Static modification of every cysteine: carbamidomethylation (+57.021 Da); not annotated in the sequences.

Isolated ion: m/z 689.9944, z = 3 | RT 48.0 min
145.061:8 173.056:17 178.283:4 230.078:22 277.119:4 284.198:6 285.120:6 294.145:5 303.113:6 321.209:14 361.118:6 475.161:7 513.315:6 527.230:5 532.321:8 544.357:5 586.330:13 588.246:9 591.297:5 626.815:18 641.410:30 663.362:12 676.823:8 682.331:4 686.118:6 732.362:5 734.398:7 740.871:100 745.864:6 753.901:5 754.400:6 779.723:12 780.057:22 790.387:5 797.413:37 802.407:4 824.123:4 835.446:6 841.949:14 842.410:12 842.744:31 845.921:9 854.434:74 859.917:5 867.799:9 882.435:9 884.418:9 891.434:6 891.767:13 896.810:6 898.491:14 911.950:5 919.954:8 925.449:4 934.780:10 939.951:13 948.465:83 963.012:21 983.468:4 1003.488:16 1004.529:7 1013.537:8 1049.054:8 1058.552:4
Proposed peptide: (+43.01)-EGMNIVEAMERFGSRNGK
Match probability: 0.40
Measured neutral mass: 2066.961 Da
Annotated peaks: y10++ at 591.297, y11++ at 626.815, y13++ at 740.871, y14++ at 797.413, y15++ at 854.434, y16++ at 919.954, y17++ at 948.465, b1 at 173.056, b2 at 230.078, b3 at 361.118, b4 at 475.161, b5 at 588.246, y12-H2O++ at 682.331, y13-NH3++ at 732.362, y15-NH3++ at 845.921, y17-NH3++ at 939.951, a1 at 145.061, int(GMN) at 303.113

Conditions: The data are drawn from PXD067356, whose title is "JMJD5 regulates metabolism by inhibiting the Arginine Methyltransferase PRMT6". Organisms in this study: Homo sapiens and Mus musculus. Sample details: genotype: JMJD5 wild type. The proteins were cleaved with trypsin. Mass spectrometer Orbitrap Fusion Lumos, fragmentation HCD.